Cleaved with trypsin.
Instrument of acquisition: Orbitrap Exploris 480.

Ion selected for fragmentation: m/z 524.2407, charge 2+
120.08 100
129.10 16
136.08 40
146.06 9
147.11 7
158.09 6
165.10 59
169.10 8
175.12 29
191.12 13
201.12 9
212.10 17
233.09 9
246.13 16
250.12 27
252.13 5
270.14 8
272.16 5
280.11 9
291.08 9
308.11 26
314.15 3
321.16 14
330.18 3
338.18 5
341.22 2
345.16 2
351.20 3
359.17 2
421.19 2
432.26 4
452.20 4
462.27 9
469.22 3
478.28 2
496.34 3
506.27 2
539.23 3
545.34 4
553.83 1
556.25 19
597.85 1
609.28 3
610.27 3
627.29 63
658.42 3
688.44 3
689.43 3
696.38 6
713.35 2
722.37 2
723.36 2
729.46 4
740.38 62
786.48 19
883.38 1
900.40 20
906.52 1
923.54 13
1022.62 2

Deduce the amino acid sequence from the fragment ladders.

The precursor is at m/z 524.2407, its charge is 2+, and its neutral mass is 1046.467 Da.

From the C-terminus, the y series, with water plus one proton (19.018) as its origin:
y1 175.12: +156.10 = R
y2 338.18: +163.06 = Y
y3 469.22: +131.04 = M
y4 556.25: +87.03 = S
y5 627.29: +71.04 = A
y6 740.38: +113.09 = L/I
y7 900.40: +160.02 = C(+57.02)
Final y -> MH+: 147.07 = F

In the b series, reading runs from the N-terminus and begins at a proton (1.007):
b2 308.11: +307.10 = tentatively C(+57.02) + F, order unknown
b3 421.19: +113.08 = L/I

Match: FC(+57.02)IASMYR, calculated mass 1046.468 Da. Caveat: nothing in these steps tells L from I.

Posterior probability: 0.99
Interpreted peaks: 120.08: imm(F), 136.08: imm(Y), 158.09: y1-NH3, 175.12: y1, 272.16: int(IAS), 280.11: a2, 308.11: b2, 314.15: y5++, 321.16: y2-NH3, 338.18: y2, 345.16: int(C(+57.02)IA), 421.19: b3, 452.20: y3-NH3, 469.22: y3, 539.23: y4-NH3, 556.25: y4, 609.28: y5-H2O, 610.27: y5-NH3, 627.29: y5, 722.37: y6-H2O, 723.36: y6-NH3, 740.38: y6, 883.38: y7-NH3, 900.40: y7